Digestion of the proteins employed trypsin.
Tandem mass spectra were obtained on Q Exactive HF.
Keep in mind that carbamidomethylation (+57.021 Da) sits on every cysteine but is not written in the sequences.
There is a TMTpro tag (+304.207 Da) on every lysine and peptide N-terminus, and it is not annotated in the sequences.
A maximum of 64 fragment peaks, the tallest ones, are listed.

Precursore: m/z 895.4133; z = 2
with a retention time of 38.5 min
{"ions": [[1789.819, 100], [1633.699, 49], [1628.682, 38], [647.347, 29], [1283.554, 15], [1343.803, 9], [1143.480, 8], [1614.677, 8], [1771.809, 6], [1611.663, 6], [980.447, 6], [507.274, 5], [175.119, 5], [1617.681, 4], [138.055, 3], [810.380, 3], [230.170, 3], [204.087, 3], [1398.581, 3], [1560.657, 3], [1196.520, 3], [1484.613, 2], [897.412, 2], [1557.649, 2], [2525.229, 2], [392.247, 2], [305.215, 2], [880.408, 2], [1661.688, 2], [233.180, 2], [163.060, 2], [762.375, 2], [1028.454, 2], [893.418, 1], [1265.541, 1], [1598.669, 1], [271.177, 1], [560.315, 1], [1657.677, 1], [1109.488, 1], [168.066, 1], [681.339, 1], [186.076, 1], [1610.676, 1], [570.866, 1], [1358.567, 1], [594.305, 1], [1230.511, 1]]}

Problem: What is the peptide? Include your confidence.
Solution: SDSSESMDSGAGSIR, probability 99%

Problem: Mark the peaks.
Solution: {"175.12": "y(1)+", "271.18": "y(2)-NH3+", "305.22": "cleaved tag", "392.25": "b(1)+", "507.27": "b(2)+", "560.32": "y(6)+", "594.31": "b(3)+", "647.35": "y(7)+", "681.34": "b(4)+", "762.38": "y(8)+", "810.38": "b(5)+", "893.42": "y(9)+", "897.41": "b(6)+", "980.45": "y(10)+", "1028.45": "b(7)+", "1109.49": "y(11)+", "1143.48": "b(8)+", "1196.52": "y(12)+", "1230.51": "b(9)+", "1265.54": "y(13)-H2O+", "1283.55": "y(13)+", "1358.57": "b(11)+", "1398.58": "y(14)+", "1484.61": "b(13)-H2O+", "1789.82": "p+"}

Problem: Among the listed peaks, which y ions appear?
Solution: y1, y6, y7, y8, y9, y10, y11, y12, y13 and y14.

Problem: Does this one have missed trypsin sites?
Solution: None.

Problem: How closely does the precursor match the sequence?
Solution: The computed m/z is 895.4133; the error is therefore 0.0 ppm.

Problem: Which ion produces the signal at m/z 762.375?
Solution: That's y(8)+ at m/z 762.375, in other words the last 8 residues (DSGAGSIR), charge 1+.